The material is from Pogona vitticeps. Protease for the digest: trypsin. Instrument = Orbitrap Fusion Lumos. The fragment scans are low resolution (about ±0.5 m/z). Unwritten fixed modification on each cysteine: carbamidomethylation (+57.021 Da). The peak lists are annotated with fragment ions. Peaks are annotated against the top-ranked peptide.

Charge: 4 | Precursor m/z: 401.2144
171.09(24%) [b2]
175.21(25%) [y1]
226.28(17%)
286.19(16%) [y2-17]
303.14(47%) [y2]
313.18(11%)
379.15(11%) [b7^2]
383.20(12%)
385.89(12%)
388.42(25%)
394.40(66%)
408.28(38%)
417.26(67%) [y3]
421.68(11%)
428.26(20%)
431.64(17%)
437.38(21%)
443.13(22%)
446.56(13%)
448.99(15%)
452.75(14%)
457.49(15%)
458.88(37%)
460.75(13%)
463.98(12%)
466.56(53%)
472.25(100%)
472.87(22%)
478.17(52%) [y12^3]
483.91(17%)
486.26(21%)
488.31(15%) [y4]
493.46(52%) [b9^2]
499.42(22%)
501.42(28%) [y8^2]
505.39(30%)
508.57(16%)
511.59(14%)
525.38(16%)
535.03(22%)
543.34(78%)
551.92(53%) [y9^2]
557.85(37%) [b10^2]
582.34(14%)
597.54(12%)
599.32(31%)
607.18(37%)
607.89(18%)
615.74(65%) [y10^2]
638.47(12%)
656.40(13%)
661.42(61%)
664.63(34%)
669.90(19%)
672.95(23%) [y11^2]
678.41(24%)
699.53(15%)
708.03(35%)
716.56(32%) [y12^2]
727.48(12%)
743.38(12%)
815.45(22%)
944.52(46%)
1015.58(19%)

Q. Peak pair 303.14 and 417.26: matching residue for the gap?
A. A gap of 114.12 fits asparagine (N), residue mass 114.04.

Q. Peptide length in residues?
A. 14 residues in total.

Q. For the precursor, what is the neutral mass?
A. 1600.828 Da, from (m/z − 1.00728) × 4.

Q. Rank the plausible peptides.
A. AVSNKTRIDEANQR
Reliability: confident, 99%
Next best: none

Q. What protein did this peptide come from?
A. Multifunctional fusion protein (SNAP25, A0A6J0UT97), residues 185 to 198.

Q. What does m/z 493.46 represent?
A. The ion b9^2 accounts for m/z 493.46: the first 9 residues (AVSNKTRID), charge 2+.

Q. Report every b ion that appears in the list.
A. b2, b7, b9 and b10.